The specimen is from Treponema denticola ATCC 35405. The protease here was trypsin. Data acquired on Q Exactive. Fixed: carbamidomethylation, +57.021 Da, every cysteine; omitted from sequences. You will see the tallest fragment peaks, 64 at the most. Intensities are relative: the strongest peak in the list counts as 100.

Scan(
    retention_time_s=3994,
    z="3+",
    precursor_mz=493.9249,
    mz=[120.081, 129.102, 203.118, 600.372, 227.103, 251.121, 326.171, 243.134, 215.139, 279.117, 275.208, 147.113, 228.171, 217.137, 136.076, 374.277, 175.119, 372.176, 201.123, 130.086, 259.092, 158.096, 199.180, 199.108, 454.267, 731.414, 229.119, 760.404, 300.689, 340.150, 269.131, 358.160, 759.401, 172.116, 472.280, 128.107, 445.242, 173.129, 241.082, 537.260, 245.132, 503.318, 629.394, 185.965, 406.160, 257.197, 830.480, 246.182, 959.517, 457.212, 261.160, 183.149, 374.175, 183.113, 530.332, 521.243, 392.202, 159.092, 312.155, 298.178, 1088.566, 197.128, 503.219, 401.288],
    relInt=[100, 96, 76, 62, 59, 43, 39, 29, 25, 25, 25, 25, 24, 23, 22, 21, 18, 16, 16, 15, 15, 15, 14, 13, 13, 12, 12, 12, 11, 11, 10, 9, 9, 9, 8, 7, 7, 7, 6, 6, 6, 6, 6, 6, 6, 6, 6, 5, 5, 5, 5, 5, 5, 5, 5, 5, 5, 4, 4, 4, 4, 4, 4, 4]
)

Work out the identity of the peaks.
147.113 y1 | 275.208 y2 | 374.277 y3 | 503.318 y4 | 600.372 y5 | 300.689 y5++ | 731.414 y6 | 830.480 y7 | 959.517 y8 | 1088.566 y9 | 279.117 b2 | 392.202 b3 | 521.243 b4 | 129.102 y1-H2O | 130.086 y1-NH3 | 257.197 y2-H2O | 251.121 a2 | 326.171 internal PEV | 340.150 internal EEV-H2O | 358.160 internal EEV | 372.176 internal IEE | 374.175 internal MIE | 454.267 internal PEVK | 457.212 internal EVMP | 503.219 internal MIEE | 120.081 Imm-F

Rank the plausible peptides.
- FMIEEVMPEVKK (0.99)

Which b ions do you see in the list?
b2, b3 and b4.

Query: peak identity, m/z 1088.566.
The ion at m/z 1088.566 is y9, corresponding to the last 9 residues (EEVMPEVKK), charge 1+.